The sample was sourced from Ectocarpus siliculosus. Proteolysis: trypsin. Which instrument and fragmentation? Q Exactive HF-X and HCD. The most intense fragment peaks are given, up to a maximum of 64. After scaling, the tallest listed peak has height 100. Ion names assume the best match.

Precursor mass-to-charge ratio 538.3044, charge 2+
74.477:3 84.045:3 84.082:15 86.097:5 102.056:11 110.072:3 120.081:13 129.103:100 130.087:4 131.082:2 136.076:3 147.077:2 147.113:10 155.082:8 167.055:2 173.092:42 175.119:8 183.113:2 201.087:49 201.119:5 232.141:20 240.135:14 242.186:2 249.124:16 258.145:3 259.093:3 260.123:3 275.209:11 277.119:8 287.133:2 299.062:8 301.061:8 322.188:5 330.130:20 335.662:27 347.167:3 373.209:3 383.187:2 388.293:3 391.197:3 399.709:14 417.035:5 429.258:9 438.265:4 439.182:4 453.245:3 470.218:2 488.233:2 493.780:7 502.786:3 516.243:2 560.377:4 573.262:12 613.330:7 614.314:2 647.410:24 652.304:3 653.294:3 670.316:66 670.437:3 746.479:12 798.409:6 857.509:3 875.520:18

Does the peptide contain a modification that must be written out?
Nope.

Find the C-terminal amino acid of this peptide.
K, that is, lysine.

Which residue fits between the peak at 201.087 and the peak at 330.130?
The two peaks differ by 129.043; this matches glutamate (E), residue mass 129.043.

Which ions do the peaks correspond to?
147.11  y1
275.21  y2
388.29  y3
560.38  y5
647.41  y6
746.48  y7
875.52  y8
438.27  y8(2+)
502.79  y9(2+)
201.09  b2
330.13  b3
129.10  y1-18
130.09  y1-17
857.51  y8-18
429.26  y8-18(2+)
493.78  y9-18(2+)
173.09  a2
242.19  internal-IK
259.09  internal-EE
260.12  internal-STA
373.21  internal-STAI
84.05  immonium E-18
84.08  immonium K-17
86.10  immonium L/I
102.06  immonium E

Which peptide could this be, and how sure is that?
AEEVSTAIKK
Match probability: 0.99
Probable co-eluting peptide: FEKPPEDGR, 2+, precursor 537.76. Ions: y1 175.12, y2 232.14, b2 277.12, y3 347.17, y5 573.26, y6 670.32, y7 798.41